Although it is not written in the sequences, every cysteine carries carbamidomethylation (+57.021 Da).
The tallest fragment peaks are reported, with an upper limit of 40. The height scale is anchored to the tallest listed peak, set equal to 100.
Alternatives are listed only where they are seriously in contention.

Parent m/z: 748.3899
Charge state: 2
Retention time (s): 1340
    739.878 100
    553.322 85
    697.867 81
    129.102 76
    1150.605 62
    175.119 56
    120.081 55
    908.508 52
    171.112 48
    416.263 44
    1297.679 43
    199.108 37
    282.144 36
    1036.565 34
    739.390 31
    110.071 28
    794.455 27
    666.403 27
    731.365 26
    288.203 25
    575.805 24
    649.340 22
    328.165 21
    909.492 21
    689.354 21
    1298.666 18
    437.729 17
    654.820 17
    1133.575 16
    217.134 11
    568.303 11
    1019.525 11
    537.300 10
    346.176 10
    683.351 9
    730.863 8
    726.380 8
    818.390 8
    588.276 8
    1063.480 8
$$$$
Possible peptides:
#1 TPFNQNQLHQLR (secure)
PTMs: none | Elemental formula: C65H102N22O19 | Calculated monoisotopic mass: 1494.7692 Da | Precursor mass error: -2.6 ppm | Measured neutral mass: 1494.765 Da
Annotation: 110.071 imm. H, 120.081 imm. F, 171.112 a_2, 175.119 y_1, 199.108 b_2, 288.203 y_2, 328.165 b_3-H2O, 346.176 b_3, 416.263 y_3, 553.322 y_4, 575.805 y_9^2, 588.276 b_5, 649.340 y_10^2, 666.403 y_5, 689.354 y_11-NH3^2, 697.867 y_11^2, 739.390 prec-H2O^2, 739.878 prec-NH3^2, 794.455 y_6, 908.508 y_7, 1036.565 y_8, 1133.575 y_9-NH3, 1150.605 y_9, 1297.679 y_10

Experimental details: The sample was obtained from Homo sapiens. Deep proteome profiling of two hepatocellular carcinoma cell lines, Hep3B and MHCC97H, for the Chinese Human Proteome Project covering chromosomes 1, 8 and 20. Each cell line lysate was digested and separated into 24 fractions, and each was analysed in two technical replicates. Sample conditions: run type: fraction series; strain: MHCC97H; material: cells; health: hepatocellular carcinoma; method: Q Exactive, data-dependent LC-MS/MS; fraction: fraction 9. The fragmentation method was HCD.